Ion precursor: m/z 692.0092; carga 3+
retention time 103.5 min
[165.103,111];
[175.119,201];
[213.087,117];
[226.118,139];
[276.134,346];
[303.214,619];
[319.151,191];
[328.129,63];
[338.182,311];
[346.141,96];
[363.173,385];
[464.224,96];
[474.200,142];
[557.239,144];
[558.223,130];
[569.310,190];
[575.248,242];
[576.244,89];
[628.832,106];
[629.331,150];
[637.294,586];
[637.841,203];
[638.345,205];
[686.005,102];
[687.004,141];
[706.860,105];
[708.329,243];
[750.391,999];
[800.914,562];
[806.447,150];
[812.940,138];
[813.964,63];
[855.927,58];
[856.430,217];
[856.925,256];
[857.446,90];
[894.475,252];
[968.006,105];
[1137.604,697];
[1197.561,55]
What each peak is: 750.391 y12^2, 1137.604 y9, 303.214 y2, 800.914 y13^2, 276.134 internal-FQ, 338.182 y5-H2O^2, 856.925 y14-NH3^2 iso1, 575.248 b5, 856.430 y14-NH3^2, 638.345 y10^2 iso1, 637.841 y10^2, 175.119 y1, 569.310 y9^2, 629.331 y10-NH3^2, 806.447 y6, 557.239 b5-H2O, 474.200 b4, 226.118 internal-PQ, 558.223 b5-NH3, 628.832 y10-H2O^2, 686.005 parent-H2O^3, 346.141 b3, 464.224 internal-TPQH, 328.129 b3-H2O
Assignment: [Gln->pyro-Glu]-QSFQTPQHPSFLFQDKR
Confidence: 0.99
Competing matches: none close
Modified residues: cyclisation to pyroglutamate on the N-terminus | Chemical formula: C95H136N26O27 | Theoretical neutral mass: 2073.0068 Da | Bond coverage: 8 of 16 | Observed mass: 2073.006 Da | Order taken from the database: Q1-F3, P6-Q7, P9-F11, L12-D15

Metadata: The specimen is from Homo sapiens. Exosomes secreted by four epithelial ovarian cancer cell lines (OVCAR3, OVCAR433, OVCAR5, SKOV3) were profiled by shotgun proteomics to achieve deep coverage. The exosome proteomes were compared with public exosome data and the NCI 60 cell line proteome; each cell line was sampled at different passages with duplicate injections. Sample conditions: strain: OVCAR433; material: exosomes from cell culture; health: epithelial ovarian cancer; method: Q Exactive LC-MS/MS. Fragmented using HCD.